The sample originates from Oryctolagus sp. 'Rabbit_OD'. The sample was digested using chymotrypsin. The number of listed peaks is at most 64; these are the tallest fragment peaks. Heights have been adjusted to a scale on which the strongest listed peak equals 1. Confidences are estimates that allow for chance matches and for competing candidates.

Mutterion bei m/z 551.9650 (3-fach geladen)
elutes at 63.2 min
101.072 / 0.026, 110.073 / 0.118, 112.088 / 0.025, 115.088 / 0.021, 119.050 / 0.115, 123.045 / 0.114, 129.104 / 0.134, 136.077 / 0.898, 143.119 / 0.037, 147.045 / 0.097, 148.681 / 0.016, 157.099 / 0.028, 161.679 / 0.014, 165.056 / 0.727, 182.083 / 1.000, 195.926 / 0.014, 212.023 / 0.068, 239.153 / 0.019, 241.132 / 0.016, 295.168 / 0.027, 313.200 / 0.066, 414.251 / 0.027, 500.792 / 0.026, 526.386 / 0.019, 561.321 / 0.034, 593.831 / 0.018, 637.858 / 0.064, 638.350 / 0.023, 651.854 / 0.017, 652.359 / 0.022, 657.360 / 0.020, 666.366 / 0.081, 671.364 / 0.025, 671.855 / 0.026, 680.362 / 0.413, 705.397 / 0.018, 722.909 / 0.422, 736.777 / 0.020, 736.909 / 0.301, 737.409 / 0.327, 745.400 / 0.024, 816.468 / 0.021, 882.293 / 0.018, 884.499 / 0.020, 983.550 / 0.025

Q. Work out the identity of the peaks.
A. 182.083: y1, 136.077: immonium Y, 680.362: b13++, 737.409: b14++ isotope, 736.909: b14++, 129.104: a2, 313.200: b3, 561.321: b5, 157.099: b2, 414.251: b4, 295.168: y2, 101.072: immonium Q, 671.855: b13-NH3++, 500.792: b9++, 983.550: b9-NH3, 112.088: immonium R-NH3, 671.364: b13-H2O++, 745.400: b7, 652.359: b12++ isotope, 651.854: b12++

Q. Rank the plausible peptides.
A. GVRTFPSVRQSSGLY (confidence 99%)

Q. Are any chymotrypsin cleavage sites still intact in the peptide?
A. The missed-cleavage count is 1, with no cut after L14.